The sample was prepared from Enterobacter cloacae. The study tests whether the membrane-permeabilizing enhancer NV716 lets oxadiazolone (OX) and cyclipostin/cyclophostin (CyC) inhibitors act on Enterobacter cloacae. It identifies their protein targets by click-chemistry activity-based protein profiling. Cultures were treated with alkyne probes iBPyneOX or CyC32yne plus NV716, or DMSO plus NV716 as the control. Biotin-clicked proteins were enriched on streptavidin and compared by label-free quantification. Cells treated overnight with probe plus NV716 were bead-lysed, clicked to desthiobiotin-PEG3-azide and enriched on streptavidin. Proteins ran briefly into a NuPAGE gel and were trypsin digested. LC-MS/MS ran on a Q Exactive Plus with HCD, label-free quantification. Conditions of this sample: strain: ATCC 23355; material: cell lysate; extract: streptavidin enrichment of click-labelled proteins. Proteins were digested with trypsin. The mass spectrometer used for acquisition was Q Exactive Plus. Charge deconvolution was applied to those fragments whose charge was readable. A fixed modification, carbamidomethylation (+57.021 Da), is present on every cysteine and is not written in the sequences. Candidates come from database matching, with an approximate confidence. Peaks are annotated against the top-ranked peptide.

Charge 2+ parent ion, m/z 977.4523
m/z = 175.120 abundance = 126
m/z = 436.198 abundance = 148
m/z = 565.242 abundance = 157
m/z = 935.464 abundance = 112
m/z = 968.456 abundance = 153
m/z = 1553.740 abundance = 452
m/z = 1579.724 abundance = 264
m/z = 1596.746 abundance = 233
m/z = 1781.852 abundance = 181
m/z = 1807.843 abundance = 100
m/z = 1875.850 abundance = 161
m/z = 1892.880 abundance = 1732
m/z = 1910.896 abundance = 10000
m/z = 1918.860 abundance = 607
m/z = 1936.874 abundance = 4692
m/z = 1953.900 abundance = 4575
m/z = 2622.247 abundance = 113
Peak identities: 175.12 = y(1) +R, 436.20 = y(3) +TC, 565.24 = y(4) +E, 935.46 = y(7) +LKE, 1553.74 = y(12), 1781.85 = y(14) +LD, 968.46 = precursor-H2O++, 1953.90 = precursor
Best candidate: [Carbamyl]-ELDREFGELKEETCR (long shot)
Precursor neutral mass: 1952.890 Da